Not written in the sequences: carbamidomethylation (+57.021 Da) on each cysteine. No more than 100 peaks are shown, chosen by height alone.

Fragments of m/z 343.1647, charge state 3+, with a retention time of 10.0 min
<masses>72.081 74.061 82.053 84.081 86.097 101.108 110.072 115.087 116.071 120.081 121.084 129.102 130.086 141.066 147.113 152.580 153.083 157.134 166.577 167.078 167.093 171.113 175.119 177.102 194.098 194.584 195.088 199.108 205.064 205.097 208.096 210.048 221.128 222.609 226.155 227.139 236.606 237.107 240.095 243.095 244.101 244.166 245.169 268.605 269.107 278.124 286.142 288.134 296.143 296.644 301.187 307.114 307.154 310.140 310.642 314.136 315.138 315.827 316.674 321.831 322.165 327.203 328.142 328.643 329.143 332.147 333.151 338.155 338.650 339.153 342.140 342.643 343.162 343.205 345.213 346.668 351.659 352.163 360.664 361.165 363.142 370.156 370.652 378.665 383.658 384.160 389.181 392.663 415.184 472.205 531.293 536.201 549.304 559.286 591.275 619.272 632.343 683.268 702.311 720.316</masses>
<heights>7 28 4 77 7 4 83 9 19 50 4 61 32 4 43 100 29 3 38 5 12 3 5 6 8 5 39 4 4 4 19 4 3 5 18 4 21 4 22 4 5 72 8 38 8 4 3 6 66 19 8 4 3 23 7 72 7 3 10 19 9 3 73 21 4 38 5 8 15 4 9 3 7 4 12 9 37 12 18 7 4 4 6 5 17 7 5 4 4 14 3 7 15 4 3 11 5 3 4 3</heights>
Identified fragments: 147.11 is y1, 74.06 is y1++, 244.17 is y2, 345.21 is y3, 549.30 is y5, 195.09 is b2, 332.15 is b3, 166.58 is b3++, 240.10 is b4++, 536.20 is b5, 268.61 is b5++, 683.27 is b6, 392.66 is b7++, 129.10 is y1-H2O, 130.09 is y1-NH3, 226.16 is y2-H2O, 227.14 is y2-NH3, 327.20 is y3-H2O, 531.29 is y5-H2O, 632.34 is y6-CH4SO, 314.14 is b3-H2O, 415.18 is b4-CH4SO, 472.21 is b5-CH4SO, 619.27 is b6-CH4SO, 720.32 is b7-CH4SO, 383.66 is b7-H2O++, 167.09 is a2, 321.83 is prec-CH4SO+++, 343.16 is prec+++, 171.11 is int TP-CO, 177.10 is int GF-CO, 199.11 is int TP, 205.06 is int M[+15.9949]G, 205.10 is int GF, 84.08 is Imm-K-NH3, 101.11 is Imm-K, 110.07 is Imm-H, 120.08 is Imm-F, 121.08 is Imm-F iso1, 167.08 is b3++ iso1, 245.17 is y2 iso1, 269.11 is b5++ iso1, 315.14 is b3-H2O iso1, 322.17 is prec-CH4SO+++ iso1, 333.15 is b3 iso1, 384.16 is b7-H2O++ iso1
Peptide candidates: {"HGHM[+15.9949]GFTPK": 0.99}
PTMs: oxidation on M4
Molecular formula: C45H66N14O12S
Backbone bonds with an ion: 7 of 8
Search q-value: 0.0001
Organism: Caenorhabditis elegans
Precursor neutral mass: 1026.472 Da

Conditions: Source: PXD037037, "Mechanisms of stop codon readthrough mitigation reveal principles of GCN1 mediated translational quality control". Organisms in this study: Caenorhabditis elegans and Homo sapiens. Proteolysis was carried out with trypsin. Acquisition: HCD on Q Exactive HF.